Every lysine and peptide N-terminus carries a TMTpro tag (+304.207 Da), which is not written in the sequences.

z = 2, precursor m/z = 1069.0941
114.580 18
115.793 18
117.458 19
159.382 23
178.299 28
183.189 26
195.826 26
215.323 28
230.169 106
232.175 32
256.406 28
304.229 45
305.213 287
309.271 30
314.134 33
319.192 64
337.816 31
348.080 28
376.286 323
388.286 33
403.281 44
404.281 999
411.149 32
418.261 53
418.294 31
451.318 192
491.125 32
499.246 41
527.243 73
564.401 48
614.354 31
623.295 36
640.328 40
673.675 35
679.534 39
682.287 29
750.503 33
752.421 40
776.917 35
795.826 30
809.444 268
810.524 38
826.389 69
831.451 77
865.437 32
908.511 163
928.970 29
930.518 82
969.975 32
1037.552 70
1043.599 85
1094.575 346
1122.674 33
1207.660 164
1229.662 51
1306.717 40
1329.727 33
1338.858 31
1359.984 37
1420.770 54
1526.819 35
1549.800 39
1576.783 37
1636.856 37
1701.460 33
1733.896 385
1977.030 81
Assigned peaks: y1 (451.318) | y4 (752.421) | y5 (809.444) | y6 (908.511) | y7 (1037.552) | y8 (1094.575) | y9 (1207.660) | y10 (1306.717) | y11 (1420.770) | y12 (1549.800) | y13 (1636.856) | y14 (1733.896) | b1 (404.281) | b5 (831.451) | b6 (930.518) | b7 (1043.599) | b9 (1229.662) | a1 (376.286) | int PSE (314.134) | int PSENV (527.243) | int PSENVL (640.328) | intact tag (305.213)
Ranked matches:
* VPSENVLGEVGD[Dehydrated]GFK	fairly confident, 85%
Modifications: dehydration on D12; Theoretical neutral mass: 2136.1712 Da; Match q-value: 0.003; Protein: Very long-chain specific acyl-CoA dehydrogenase, mitochondrial (Acadvl, P50544); Species: Mus musculus

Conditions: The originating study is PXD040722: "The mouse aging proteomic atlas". The sample material stems from Mus musculus. Sample conditions: strain: C57BL/6J; genotype: wild type; mixed in run: ages 6, 15, 24 and 30 months. Enzyme used for proteolysis: trypsin. Tandem mass spectra were obtained on Orbitrap Fusion Lumos.